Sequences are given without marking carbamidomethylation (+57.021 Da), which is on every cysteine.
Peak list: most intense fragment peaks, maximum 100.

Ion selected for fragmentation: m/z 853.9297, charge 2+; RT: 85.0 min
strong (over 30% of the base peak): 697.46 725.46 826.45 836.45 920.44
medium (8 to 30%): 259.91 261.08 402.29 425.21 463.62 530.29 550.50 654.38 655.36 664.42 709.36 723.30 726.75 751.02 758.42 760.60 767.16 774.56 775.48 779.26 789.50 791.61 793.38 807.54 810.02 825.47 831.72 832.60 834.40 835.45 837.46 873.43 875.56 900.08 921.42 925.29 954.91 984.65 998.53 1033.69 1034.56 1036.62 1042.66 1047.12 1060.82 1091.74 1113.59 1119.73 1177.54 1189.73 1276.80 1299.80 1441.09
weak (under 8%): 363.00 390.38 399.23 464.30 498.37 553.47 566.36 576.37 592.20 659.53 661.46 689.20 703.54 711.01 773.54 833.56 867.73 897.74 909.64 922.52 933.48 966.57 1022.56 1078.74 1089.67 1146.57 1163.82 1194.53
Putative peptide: LFM[+15.9949]WEEPEVQAALK
Probability correct: 0.90
Runners-up: none close
PTMs: oxidation on M3
Calculated monoisotopic mass: 1705.8385 Da
Error: +3.7 ppm
Share of listed intensity explained: 14%
Bonds covered: 7 of 13
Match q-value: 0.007
Protein: C->U-editing enzyme APOBEC-2 (Apobec2, Q9WV35)
Protein positions: 154-167
Taxon: Mus musculus
Order not shown by the fragments: L1-F2, E6-P7, E8-V9, A11-K14
Interpreted peaks:
261.08,b2
402.29,y4
530.29,y5
566.36,a4
576.37,b4-H2O
723.30,b5
758.42,y7
834.40,b6-H2O
966.57,y9-H2O
984.65,y9
1113.59,y10
1177.54,b9
1299.80,y11

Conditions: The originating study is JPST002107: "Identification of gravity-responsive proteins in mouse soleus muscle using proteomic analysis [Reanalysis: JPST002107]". Derived from Mus musculus. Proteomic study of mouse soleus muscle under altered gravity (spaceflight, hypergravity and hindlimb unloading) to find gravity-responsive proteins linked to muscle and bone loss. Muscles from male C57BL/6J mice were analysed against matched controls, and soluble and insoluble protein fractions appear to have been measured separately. Digested with trypsin. Run on LTQ Orbitrap Elite, fragmented with CID. Fragment masses are of low resolution, good to about 0.5 m/z.